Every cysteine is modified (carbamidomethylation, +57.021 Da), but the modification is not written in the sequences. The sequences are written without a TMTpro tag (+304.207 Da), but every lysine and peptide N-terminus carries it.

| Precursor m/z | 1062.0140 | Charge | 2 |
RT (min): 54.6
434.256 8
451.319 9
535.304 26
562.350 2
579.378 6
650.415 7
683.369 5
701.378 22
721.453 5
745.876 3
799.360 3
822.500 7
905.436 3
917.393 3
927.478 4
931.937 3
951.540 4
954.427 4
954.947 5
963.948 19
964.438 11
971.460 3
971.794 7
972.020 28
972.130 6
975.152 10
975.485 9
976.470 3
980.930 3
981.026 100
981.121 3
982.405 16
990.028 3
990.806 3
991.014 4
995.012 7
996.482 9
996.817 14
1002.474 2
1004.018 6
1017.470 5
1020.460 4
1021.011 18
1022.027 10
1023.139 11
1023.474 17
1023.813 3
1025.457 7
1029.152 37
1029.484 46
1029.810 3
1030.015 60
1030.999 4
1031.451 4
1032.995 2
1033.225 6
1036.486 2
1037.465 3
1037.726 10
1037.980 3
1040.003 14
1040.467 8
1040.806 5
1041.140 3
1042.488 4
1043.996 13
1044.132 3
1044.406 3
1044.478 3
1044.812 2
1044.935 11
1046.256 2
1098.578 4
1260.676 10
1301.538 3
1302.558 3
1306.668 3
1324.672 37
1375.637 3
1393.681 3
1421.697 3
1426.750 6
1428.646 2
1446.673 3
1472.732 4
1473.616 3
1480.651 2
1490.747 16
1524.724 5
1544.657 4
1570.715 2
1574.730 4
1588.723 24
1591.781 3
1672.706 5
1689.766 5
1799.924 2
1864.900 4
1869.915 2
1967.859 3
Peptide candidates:
1. ETPS[Phospho]PEM[Oxidation]ETAAQK - very strong, 99%
Modified residues: phosphorylation on S4 and oxidation on M7
Chemical formula: C74[13C]14H146N17[15N]4O34PS
Precursor mass error: -0.8 ppm
Backbone bonds with an ion: 10 of 12
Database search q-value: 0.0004
Source protein: Unconventional myosin-IXb (Myo9b, Q9QY06)
Taxon: Mus musculus
Observed mass: 2122.013 Da
Assignments: 434.256 b1, 451.319 y1, 535.304 b2, 562.350 y2-NH3, 579.378 y2, 650.415 y3, 701.378 b4-H3PO4, 721.453 y4, 745.876 y11-H3PO4^2, 799.360 b4, 822.500 y5, 927.478 b6-H3PO4, 951.540 y6, 1025.457 b6, 1030.015 precursor-CH4SO^2, 1098.578 y7, 1260.676 y9-CH4SO, 1301.538 b8, 1306.668 y9-H2O, 1324.672 y9, 1375.637 b10-H3PO4, 1446.673 b11-H3PO4, 1473.616 b10, 1480.651 b11-CH4SO, 1490.747 y11-H3PO4, 1524.724 y11-CH4SO, 1544.657 b11, 1570.715 y11-H2O, 1574.730 b12-H3PO4, 1588.723 y11, 1591.781 y12-H3PO4, 1672.706 b12, 1689.766 y12

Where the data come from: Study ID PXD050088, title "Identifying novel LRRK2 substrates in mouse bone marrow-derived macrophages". Origin (species): Mus musculus. The sample: material: bone marrow-derived macrophages. The enzyme used for digestion was trypsin. Which instrument and fragmentation? Orbitrap Eclipse and CID.